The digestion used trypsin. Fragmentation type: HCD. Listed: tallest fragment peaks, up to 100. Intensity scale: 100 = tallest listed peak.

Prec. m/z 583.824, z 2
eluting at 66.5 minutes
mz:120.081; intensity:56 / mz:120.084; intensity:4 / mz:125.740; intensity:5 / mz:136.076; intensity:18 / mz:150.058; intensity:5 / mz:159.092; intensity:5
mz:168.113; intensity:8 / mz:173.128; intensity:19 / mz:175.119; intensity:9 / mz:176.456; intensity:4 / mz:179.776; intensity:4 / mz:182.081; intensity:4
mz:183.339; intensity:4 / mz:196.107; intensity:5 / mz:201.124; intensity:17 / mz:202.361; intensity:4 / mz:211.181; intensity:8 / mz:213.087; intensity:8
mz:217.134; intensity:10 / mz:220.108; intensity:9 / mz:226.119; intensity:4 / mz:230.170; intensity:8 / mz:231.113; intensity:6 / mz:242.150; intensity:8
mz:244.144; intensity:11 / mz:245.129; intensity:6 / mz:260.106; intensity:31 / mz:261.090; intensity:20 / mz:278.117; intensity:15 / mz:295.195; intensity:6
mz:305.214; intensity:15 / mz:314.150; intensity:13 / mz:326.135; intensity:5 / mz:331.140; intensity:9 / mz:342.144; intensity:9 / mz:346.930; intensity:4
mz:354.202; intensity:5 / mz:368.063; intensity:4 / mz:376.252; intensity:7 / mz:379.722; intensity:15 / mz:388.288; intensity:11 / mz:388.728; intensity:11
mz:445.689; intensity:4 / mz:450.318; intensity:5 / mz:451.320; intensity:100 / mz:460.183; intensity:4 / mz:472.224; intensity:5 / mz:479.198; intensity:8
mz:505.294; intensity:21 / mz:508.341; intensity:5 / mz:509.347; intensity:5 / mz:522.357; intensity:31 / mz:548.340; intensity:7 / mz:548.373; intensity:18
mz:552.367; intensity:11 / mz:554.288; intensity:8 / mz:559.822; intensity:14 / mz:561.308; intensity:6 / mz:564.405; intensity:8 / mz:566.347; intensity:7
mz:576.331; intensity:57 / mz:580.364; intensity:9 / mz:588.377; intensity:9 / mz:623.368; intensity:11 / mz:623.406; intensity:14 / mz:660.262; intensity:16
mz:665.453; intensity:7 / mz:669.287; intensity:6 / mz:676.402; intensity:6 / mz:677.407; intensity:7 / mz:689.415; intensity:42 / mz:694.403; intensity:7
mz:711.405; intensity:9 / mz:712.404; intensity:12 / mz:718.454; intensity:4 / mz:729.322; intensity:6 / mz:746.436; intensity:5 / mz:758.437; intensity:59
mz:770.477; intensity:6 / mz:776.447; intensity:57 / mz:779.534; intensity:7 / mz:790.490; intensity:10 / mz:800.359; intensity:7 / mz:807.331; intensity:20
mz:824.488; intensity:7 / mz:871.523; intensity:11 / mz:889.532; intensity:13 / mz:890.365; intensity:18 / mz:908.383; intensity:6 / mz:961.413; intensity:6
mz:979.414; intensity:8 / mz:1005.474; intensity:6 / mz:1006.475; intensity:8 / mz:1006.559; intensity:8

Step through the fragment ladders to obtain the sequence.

The precursor's neutral mass is 1165.633 Da, given m/z 583.824 and charge 2+.

b series, N-terminal end first, starting from the mass of a proton (1.007):
b1 376.252: +375.245 = A with the terminal +304.21
b2 505.294: +129.042 = E
b3 576.331: +71.037 = A
b4 689.415: +113.084 = L/I
b5 776.447: +87.032 = S
b6 889.532: +113.085 = L/I
Remaining mass between the last b ion and MH+ - H2O: 259.10 = a gap that may be C(+57.02) + V, or M + Q (this step gives no order)

Reading, N- to C-terminus: (tmtpro)-AEALSL[259.10] (unresolved stretches are given as masses). I and L are not distinguished.

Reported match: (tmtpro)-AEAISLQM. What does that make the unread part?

259.10: QM, 259.099 by calculation
Calculated mass 1165.634 Da; observed 1165.633 Da.

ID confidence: near certain, 99%
Labelled peaks: 150.058 y1 | 260.106 y2-H2O | 261.090 y2-NH3 | 278.117 y2 | 305.214 whole tag | 376.252 b1 | 505.294 b2 | 548.340 a3 | 576.331 b3 | 689.415 b4 | 758.437 b5-H2O | 776.447 b5 | 871.523 b6-H2O | 889.532 b6